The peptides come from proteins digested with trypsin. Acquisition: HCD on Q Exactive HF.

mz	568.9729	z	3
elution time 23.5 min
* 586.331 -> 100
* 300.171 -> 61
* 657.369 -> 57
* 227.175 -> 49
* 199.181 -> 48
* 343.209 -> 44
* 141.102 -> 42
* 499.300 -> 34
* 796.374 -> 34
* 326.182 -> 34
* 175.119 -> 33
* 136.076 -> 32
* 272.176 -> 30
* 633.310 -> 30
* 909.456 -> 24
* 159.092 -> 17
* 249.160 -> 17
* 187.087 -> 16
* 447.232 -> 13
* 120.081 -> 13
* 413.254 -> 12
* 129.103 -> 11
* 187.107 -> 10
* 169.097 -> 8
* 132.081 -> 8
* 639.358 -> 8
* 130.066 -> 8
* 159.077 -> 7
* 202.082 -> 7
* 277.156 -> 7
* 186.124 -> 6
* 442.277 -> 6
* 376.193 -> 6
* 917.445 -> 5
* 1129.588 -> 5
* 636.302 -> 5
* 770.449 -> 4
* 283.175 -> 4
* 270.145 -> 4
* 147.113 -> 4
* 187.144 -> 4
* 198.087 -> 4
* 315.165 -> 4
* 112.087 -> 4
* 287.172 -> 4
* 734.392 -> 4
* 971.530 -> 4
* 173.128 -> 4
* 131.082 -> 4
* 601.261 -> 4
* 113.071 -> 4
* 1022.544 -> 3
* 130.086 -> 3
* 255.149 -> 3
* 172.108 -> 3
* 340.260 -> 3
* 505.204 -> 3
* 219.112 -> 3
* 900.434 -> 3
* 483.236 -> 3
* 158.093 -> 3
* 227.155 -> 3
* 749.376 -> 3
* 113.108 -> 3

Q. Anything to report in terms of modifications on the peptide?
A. None.

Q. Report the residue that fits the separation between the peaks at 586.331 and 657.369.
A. Difference 71.038, in line with alanine (A) (residue mass 71.037).

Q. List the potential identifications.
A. LWIYGTSNLASGVPAR 99%

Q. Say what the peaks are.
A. {"175.119": "y1", "343.209": "y3", "172.108": "y3²⁺", "442.277": "y4", "499.300": "y5", "586.331": "y6", "657.369": "y7", "770.449": "y8", "971.530": "y10", "1129.588": "y12", "300.171": "b2", "413.254": "b3", "734.392": "b6", "158.093": "y1-NH3", "326.182": "y3-NH3", "639.358": "y7-H2O", "917.445": "b8-H2O", "272.176": "a2", "131.082": "internal GT-CO", "141.102": "internal PA-CO", "159.077": "internal GT", "169.097": "internal PA", "202.082": "internal SN", "249.160": "internal IY-CO", "277.156": "internal IY", "315.165": "internal SNL", "112.087": "imm R-NH3", "136.076": "imm Y", "159.092": "imm W"}

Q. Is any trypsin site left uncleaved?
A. None were missed.

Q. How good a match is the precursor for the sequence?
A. m/z (calc) = 568.9738; error = -1.5 ppm.

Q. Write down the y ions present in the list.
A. y1, y3, y4, y5, y6, y7, y8, y10 and y12.

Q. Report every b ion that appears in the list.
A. b2, b3 and b6.